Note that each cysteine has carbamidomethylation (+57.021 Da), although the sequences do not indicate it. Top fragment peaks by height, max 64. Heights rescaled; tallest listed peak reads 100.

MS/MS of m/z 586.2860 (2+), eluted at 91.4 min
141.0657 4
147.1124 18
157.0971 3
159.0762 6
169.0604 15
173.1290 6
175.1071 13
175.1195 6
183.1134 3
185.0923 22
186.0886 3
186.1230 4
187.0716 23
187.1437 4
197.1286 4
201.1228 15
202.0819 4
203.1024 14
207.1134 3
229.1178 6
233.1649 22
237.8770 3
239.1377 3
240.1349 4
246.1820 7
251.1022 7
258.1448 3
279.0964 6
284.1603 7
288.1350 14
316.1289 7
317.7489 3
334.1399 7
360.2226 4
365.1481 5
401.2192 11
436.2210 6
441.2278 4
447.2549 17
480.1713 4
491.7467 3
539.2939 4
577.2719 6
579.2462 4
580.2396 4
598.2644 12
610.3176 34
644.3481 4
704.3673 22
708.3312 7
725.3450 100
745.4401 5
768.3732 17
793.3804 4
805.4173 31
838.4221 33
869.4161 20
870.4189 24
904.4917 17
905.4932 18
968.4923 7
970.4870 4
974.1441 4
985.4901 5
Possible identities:
1. EGFIDYSNVK, 99%
Mods: none
Precursor error: +1.5 ppm
Explained intensity: 46%
Source protein: Large ribosomal subunit protein uL24 (rplX, Q6MPB7)
Measured neutral mass: 1170.557 Da
Annotation:
| m/z | ion |
|---|---|
| 147.11 | y1 |
| 159.08 | a2 |
| 169.06 | b2-H2O |
| 187.07 | b2 |
| 201.12 | internal ID-CO |
| 202.08 | internal SN |
| 229.12 | internal ID |
| 246.18 | y2 |
| 251.10 | internal YS |
| 279.10 | internal DY |
| 316.13 | b3-H2O |
| 334.14 | b3 |
| 360.22 | y3 |
| 447.25 | y4 |
| 480.17 | internal DYSN |
| 577.27 | precursor-H2O^2 |
| 610.32 | y5 |
| 725.35 | y6 |
| 838.42 | y7 |
| 985.49 | y8 |

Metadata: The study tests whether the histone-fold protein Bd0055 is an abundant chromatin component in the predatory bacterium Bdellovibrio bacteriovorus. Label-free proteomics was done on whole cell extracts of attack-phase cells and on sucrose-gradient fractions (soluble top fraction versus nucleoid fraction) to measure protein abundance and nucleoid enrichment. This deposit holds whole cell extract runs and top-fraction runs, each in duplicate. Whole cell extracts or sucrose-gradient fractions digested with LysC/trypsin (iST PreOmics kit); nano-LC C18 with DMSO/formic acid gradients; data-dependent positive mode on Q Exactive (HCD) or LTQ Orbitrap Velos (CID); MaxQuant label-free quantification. Sample conditions: organism: Bdellovibrio bacteriovorus; material: cells; extract: whole cell extract; method: Q Exactive, HCD, 120 min gradient. Digestion: trypsin. Dissociation method: HCD.